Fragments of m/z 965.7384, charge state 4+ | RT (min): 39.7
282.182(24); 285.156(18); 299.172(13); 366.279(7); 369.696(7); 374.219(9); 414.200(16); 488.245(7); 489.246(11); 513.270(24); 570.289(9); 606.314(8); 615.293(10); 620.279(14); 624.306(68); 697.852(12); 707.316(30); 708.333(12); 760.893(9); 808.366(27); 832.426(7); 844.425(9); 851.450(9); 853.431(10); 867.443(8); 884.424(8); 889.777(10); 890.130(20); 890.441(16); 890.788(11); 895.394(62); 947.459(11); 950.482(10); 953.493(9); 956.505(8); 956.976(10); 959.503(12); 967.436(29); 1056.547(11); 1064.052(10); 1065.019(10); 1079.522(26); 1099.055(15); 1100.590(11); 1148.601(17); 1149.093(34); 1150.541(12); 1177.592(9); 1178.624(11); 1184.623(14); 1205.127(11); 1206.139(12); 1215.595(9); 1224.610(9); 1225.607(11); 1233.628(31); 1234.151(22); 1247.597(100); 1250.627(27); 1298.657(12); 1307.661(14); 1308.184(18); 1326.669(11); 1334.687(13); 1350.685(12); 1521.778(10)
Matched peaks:
- int(ALP), 282.18
- b3, 285.16
- y3, 374.22
- b4, 414.20
- y4, 489.25
- b5, 513.27
- b6, 570.29
- y12-H2O++, 615.29
- y5, 620.28
- y12++, 624.31
- y13++, 697.85
- y6, 707.32
- y7, 808.37
- y16++, 832.43
- y8, 895.39
- y10, 1079.52
- b21++, 1099.06
- b22++, 1148.60
- y11, 1150.54
- b23++, 1205.13
- b24-H2O++, 1224.61
- y35+++, 1225.61
- b24++, 1233.63
- y12, 1247.60
- b25-NH3++, 1298.66
- b13-H2O, 1326.67
- y26++, 1350.69
Candidates:
  GQVEVGPTYQTALPHIYAVGDVIGFPALASTSMDQAR: confident
Chemical formula: C172H267N45O54S | Monoisotopic mass: 3858.9251 Da | Precursor mass error: -0.2 ppm | Cleavages seen: 19 of 36 | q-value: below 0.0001 | Protein: Soluble pyridine nucleotide transhydrogenase (sthA, Q1D9P2) | Position in protein: 292-328 | Organism: Myxococcus xanthus | Neutral mass: 3858.924 Da | Order not fixed by the main ion series: G1-Q2, P7-T11, A12-D21, L28-A29, Q35-R37

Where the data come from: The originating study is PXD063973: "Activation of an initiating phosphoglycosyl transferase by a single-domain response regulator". Sampled organism(s): Myxococcus xanthus DK 1622. The study asks how the phosphorylated single-domain response regulator EpsW activates exopolysaccharide biosynthesis in Myxococcus xanthus. It compares whole-cell proteomes of an epsW deletion mutant and wild type, and uses MiniTurbo proximity labelling (mTurbo-EpsW versus an sfGFP-mTurbo control) in wild type, difE and difD difG mutant backgrounds to find EpsW interaction partners. Conditions of this sample: strain: DK1622 background; material: cells. Cleaved with trypsin. How were the spectra acquired? On Orbitrap Exploris 480, using HCD.